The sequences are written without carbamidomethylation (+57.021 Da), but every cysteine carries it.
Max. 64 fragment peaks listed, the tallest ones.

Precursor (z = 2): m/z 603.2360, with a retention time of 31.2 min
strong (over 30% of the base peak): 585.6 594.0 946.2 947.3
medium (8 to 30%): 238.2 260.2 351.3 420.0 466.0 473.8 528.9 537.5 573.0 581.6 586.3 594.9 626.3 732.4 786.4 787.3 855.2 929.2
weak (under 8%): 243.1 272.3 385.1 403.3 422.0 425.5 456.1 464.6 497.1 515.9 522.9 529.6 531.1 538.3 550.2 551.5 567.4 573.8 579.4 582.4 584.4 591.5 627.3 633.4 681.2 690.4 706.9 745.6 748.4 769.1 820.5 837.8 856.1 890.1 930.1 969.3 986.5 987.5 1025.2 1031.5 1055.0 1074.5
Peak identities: 238.2 is y(2)+ | 243.1 is b(2)-NH3+ | 260.2 is b(2)+ | 351.3 is y(3)+ | 420.0 is b(3)+ | 466.0 is y(4)+ | 473.8 is y(7)++ | 528.9 is y(8)-H2O++ | 594.0 is precursor-H2O++ | 626.3 is y(5)+ | 627.3 is y(5)+ isotope | 786.4 is y(6)+ | 787.3 is y(6)+ isotope | 855.2 is b(6)+ | 856.1 is b(6)+ isotope | 929.2 is y(7)-NH3+ | 930.1 is y(7)-NH3+ isotope | 946.2 is y(7)+ | 947.3 is y(7)+ isotope | 1025.2 is b(8)+ | 1074.5 is y(8)+
Shortlist:
1. MQCCCDLGR[+6.0201], probability 99%
Modified residues: a heavy SILAC label on R9; Molecular formula: C37[13C]6H74N16O16S4; Error: +1.8 ppm; Intensity explained: 56%; Cleavages seen: 8 of 8; Source protein: Fibrillin-1 (Fbn1, Q61554); Location: 356-364; Neutral mass: 1204.457 Da; Residues the ladder does not order: none

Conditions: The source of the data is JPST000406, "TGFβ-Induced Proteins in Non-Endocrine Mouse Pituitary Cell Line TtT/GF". The specimen is from Mus musculus. Sample details: strain: TtT/GF; material: cultured cells; silac mix: vehicle (light) and TGFβ (heavy); fraction: fraction 10. Cleavage enzyme: trypsin. Instrument: LTQ Orbitrap. Expect fragment mass errors of up to 0.5 m/z.